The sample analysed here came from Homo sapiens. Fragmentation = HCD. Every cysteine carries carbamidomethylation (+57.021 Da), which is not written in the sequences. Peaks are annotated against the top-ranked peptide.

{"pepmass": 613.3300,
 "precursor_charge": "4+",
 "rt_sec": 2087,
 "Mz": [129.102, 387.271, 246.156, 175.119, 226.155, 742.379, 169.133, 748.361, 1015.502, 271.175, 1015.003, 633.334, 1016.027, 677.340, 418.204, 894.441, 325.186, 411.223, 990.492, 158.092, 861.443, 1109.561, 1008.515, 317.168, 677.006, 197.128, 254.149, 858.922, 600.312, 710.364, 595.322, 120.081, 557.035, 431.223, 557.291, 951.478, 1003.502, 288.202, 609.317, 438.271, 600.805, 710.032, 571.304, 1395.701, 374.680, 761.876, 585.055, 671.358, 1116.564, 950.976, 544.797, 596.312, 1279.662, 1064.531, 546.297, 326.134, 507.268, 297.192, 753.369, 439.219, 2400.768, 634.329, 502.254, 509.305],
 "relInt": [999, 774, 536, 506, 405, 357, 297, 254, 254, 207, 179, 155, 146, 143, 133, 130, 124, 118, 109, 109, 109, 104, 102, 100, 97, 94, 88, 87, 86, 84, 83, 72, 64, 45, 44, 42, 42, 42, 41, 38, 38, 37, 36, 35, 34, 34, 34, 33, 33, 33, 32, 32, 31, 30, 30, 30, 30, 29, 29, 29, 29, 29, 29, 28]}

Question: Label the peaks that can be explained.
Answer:
120.081	F immonium
158.092	y1-NH3
169.133	int. PV-CO
175.119	y1
197.128	int. PV
226.155	b2
246.156	y2
254.149	int. PVG
317.168	y6++
325.186	int. PVGA
374.680	y7++
418.204	y4
431.223	y8++
438.271	int. PVGAL
509.305	int. PVGALA
546.297	y5
557.035	y22++++
557.291	y22++++ M+1
633.334	y6
634.329	y18+++
671.358	b14++
677.006	y20+++
677.340	y20+++ M+1
710.032	y21+++
710.364	y21+++ M+1
742.379	y22+++
748.361	y7
753.369	y14-NH3++
761.876	y14++
858.922	y16++
861.443	y8
894.441	y17++
950.976	y18++
951.478	y18++ M+1
990.492	y9-H2O
1008.515	y9
1015.003	y20++
1015.502	y20++ M+1
1064.531	y21++
1109.561	y10
1279.662	y12

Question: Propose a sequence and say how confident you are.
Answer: {"PKPVGALAGHQDGITFIDSKGDAR": "fairly confident"}